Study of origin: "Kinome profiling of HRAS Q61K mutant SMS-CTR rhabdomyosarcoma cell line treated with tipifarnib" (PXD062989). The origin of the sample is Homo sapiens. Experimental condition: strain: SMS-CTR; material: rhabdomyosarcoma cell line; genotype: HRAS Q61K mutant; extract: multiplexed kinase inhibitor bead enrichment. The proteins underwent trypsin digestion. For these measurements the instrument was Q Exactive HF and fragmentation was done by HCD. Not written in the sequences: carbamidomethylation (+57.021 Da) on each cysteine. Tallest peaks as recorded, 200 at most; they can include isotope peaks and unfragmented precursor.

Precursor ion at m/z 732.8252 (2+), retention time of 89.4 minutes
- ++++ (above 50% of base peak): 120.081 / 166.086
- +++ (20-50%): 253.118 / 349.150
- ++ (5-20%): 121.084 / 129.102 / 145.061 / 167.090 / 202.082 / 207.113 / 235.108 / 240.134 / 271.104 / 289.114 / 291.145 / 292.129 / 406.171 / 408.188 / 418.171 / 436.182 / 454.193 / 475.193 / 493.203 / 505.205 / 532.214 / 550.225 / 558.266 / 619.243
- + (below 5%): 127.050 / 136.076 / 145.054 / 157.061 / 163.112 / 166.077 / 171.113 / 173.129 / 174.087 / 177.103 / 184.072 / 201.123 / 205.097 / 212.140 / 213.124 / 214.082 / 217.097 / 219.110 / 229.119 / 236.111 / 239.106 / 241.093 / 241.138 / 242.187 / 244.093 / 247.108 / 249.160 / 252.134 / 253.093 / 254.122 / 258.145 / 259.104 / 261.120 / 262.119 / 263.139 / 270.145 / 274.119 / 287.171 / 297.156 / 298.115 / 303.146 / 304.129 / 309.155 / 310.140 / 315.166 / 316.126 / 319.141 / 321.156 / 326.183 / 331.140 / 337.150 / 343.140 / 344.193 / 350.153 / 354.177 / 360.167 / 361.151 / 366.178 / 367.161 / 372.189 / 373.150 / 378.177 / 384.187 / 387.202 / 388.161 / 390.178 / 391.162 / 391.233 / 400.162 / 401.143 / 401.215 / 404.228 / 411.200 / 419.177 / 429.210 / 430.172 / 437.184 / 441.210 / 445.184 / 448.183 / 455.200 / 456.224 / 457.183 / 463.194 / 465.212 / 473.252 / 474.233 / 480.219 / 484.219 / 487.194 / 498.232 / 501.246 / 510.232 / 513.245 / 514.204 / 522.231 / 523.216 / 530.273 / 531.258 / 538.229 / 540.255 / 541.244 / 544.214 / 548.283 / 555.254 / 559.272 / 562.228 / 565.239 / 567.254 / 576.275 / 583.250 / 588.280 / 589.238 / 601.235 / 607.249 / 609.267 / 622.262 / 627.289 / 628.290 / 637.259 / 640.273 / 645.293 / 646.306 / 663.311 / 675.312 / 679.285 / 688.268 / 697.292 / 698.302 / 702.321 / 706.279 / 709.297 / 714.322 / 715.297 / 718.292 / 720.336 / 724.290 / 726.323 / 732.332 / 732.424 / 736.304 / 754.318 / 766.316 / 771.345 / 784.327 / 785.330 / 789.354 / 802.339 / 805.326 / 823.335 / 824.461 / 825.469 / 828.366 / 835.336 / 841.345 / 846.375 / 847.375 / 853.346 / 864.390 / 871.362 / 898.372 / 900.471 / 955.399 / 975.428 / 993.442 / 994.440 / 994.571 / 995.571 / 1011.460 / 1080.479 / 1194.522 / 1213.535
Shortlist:
#1 GSLGGGFSSGGFSGGSF, 99%
Mods: none | Formula: C64H89N17O23 | Theoretical neutral mass: 1463.6317 Da | Share of listed intensity explained: 57% | Bonds covered: 13 of 16 | Specificity: one end was not made by the enzyme
Peak assignments: 166.086 = y1, 253.118 = y2, 310.140 = y3, 367.161 = y4, 454.193 = y5, 802.339 = y9, 145.061 = b2, 258.145 = b3, 315.166 = b4, 372.189 = b5, 429.210 = b6, 576.275 = b7, 663.311 = b8, 864.390 = b11, 1011.460 = b12, 235.108 = y2-H2O, 292.129 = y3-H2O, 349.150 = y4-H2O, 436.182 = y5-H2O, 583.250 = y6-H2O, 640.273 = y7-H2O, 697.292 = y8-H2O, 784.327 = y9-H2O, 871.362 = y10-H2O, 127.050 = b2-H2O, 240.134 = b3-H2O, 297.156 = b4-H2O, 354.177 = b5-H2O, 411.200 = b6-H2O, 558.266 = b7-H2O, 645.293 = b8-H2O, 789.354 = b10-H2O, 846.375 = b11-H2O, 993.442 = b12-H2O, 1080.479 = b13-H2O, 1194.522 = b15-H2O, 287.171 = a4, 344.193 = a5, 401.215 = a6, 548.283 = a7, 171.113 = int LG, 173.129 = int SL-CO, 177.103 = int GF-CO, 184.072 = int SGG-H2O, 201.123 = int SL, 202.082 = int SGG, 205.097 = int GF, 262.119 = int GGF, 289.114 = int SSGG, 319.141 = int GGGF, 120.081 = imm(F), 121.084 = imm(F) iso1, 167.090 = y1 iso1, 236.111 = y2-H2O iso1, 241.138 = b3-H2O iso1, 254.122 = y2 iso1, 350.153 = y4-H2O iso1, 437.184 = y5-H2O iso1, 455.200 = y5 iso1, 559.272 = b7-H2O iso1, 698.302 = y8-H2O iso1, 785.330 = y9-H2O iso1, 847.375 = b11-H2O iso1, 994.440 = b12-H2O iso1